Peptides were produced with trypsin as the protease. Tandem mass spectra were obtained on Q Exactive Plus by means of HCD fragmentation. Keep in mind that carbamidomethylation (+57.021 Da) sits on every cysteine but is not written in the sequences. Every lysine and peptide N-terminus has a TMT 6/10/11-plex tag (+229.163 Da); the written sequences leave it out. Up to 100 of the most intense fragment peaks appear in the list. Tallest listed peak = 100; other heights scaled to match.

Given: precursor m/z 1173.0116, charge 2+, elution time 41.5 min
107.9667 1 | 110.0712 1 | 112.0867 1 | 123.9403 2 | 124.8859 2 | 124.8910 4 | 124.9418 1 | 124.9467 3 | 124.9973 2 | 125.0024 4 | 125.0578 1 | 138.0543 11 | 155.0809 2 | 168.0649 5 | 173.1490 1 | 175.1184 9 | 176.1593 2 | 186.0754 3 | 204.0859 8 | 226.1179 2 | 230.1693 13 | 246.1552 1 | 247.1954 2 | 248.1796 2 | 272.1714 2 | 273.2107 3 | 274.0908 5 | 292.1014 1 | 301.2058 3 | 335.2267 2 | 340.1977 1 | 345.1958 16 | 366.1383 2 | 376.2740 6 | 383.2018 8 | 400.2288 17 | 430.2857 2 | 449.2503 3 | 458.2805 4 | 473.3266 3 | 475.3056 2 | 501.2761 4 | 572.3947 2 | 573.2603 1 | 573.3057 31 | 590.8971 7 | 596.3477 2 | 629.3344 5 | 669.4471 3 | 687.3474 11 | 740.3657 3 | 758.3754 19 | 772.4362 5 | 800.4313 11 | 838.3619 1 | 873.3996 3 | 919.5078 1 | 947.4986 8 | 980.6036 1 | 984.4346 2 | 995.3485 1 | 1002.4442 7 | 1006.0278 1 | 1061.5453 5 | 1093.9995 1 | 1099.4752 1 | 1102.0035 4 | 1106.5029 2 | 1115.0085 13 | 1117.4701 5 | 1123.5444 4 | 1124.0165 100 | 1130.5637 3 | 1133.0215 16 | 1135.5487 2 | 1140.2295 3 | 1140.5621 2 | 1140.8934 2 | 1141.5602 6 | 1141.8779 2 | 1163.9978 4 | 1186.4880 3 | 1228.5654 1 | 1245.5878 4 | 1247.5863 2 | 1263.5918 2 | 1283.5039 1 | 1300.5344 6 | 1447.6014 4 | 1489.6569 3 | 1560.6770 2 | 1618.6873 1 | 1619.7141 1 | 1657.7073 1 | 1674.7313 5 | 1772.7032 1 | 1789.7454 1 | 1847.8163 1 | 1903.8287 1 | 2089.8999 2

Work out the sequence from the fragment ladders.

For precursor m/z 1173.0116 and charge 2+: neutral mass 2344.009 Da.

Reading the y ions from the C-terminus, with water plus a proton (19.018) as the start:
y1 175.1184: +156.1006 = R
y2 246.1552: +71.0368 = A
y4 400.2288: +154.0736 = a mass that would fit G + P
y5 501.2761: +101.0473 = T
y6 629.3344: +128.0583 = Q
y7 758.3754: +129.0410 = E
y8 873.3996: +115.0242 = D
y9 1002.4442: +129.0446 = E
y10 1117.4701: +115.0259 = D
y ion 1772.7032: +655.2331 = residues not identified by this step
From the end of the y ladder to the whole peptide (MH+): 572.31 = residues not identified by this step

b series, N-terminal residue first, counted from a proton (1.007):
b1 345.1958: +344.1885 = D with the terminal +229.16
b2 458.2805: +113.0847 = L/I
b3 573.3057: +115.0252 = D
b4 687.3474: +114.0417 = N
b5 800.4313: +113.0839 = L/I
b6 947.4986: +147.0673 = F
b7 1061.5453: +114.0467 = N

Between the cleavages of b 1061.5453 and y 1117.4701, by the precursor mass: 167.01 = S(+79.97)

Partial sequence: DLDNLFNS[Phospho]DEDEQT(154.0736 Da)AR. L is written for L/I.

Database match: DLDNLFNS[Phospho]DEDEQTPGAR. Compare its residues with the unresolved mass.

- PG: calculated 154.074, observed 154.0736
The whole peptide comes to 2344.006 Da, against 2344.009 measured.

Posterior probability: 99%
What each peak is: {"175.1184": "y1+", "246.1552": "y2+", "400.2288": "y4+", "501.2761": "y5+", "629.3344": "y6+", "758.3754": "y7+", "873.3996": "y8+", "1002.4442": "y9+", "1117.4701": "y10+", "1772.7032": "y15+", "345.1958": "b1+", "458.2805": "b2+", "573.3057": "b3+", "687.3474": "b4+", "800.4313": "b5+", "947.4986": "b6+", "1061.5453": "b7+", "383.2018": "y4-NH3+", "740.3657": "y7-H2O+", "984.4346": "y9-H2O+", "1186.4880": "y11-H3PO4+", "1300.5344": "y12-H3PO4+", "1447.6014": "y13-H3PO4+", "1560.6770": "y14-H3PO4+", "1674.7313": "y15-H3PO4+", "1789.7454": "y16-H3PO4+", "1130.5637": "b8-H3PO4+", "1245.5878": "b9-H3PO4+", "1489.6569": "b11-H3PO4+", "1618.6873": "b12-H3PO4+", "1847.8163": "b14-H3PO4+", "430.2857": "a2+", "772.4362": "a5+", "919.5078": "a6+", "1124.0165": "precursor-H3PO4++", "1163.9978": "precursor-H2O++", "155.0809": "int PG", "226.1179": "int PGA", "112.0867": "imm(R-NH3)", "230.1693": "cleaved tag"}